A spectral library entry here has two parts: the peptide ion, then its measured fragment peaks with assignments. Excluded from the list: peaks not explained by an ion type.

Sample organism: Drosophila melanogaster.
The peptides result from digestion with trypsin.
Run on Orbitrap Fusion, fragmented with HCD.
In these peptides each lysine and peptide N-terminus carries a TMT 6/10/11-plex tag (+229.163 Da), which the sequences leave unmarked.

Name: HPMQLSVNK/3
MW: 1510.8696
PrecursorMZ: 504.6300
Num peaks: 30
159.1125 86 internal-SV-CO
187.1074 24 internal-SV
201.1053 55 internal-PM-CO
229.1001 54 internal-PM
230.1697 552 tag ion
232.6440 100 b2++
298.1640 80 b3++
339.2333 147 a1+
357.1582 106 internal-PMQ
362.1932 361 b4++
367.2281 999 b1+
376.2747 277 y1+
418.7351 32 b5++
453.2457 67 b6-H2O++
464.2809 92 b2+
473.2921 86 y2-NH3+
490.3176 698 y2+
567.3264 104 a3+
589.3859 266 y3+
595.3212 513 b3+
658.4076 30 y4-H2O+
659.3878 20 y4-NH3+
676.4178 457 y4+
695.3846 57 a4+
723.3798 208 b4+
789.5019 139 y5+
836.4639 23 b5+
900.5331 28 y6-NH3+
905.4854 37 b6-H2O+
917.5609 22 y6+
Conf.: 0.99

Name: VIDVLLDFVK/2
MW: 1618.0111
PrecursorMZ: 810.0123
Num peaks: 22
120.0808 20 imm(F)
230.1702 816 tag ion
301.2435 264 a1+
328.1863 24 internal-IDV
329.2385 616 b1+
376.2755 437 y1+
414.3277 90 a2+
442.3224 300 b2+
475.3445 155 y2+
557.3494 999 b3+
622.4127 455 y3+
656.4171 160 b4+
737.4400 209 y4+
769.5027 84 b5+
850.5222 89 y5+
882.5876 97 b6+
963.6091 185 y6+
997.6136 152 b7+
1062.6766 476 y7+
1144.6866 34 b8+
1177.7021 213 y8+
1290.7852 138 y9+
Conf.: 0.99

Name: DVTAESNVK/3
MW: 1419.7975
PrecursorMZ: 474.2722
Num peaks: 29
173.0921 22 internal-TA
201.0870 38 internal-AE
202.0822 67 internal-SN
230.1701 222 tag ion
345.1969 277 b1+
359.2490 24 y1-NH3+
376.2753 999 y1+
416.2707 116 a2+
444.2655 303 b2+
457.3337 15 y2-H2O+
517.3188 60 a3+
527.3030 302 b3-H2O+
545.3135 522 b3+
572.3609 116 y3-NH3+
588.3562 105 a4+
589.3870 115 y3+
598.3405 86 b4-H2O+
616.3508 465 b4+
659.3934 108 y4-NH3+
676.4202 91 y4+
717.3993 73 a5+
745.3942 242 b5+
788.4357 34 y5-NH3+
804.4314 17 a6+
814.4159 96 b6-H2O+
832.4265 78 b6+
918.4749 18 a7+
928.4593 23 b7-H2O+
946.4695 50 b7+
Conf.: 0.99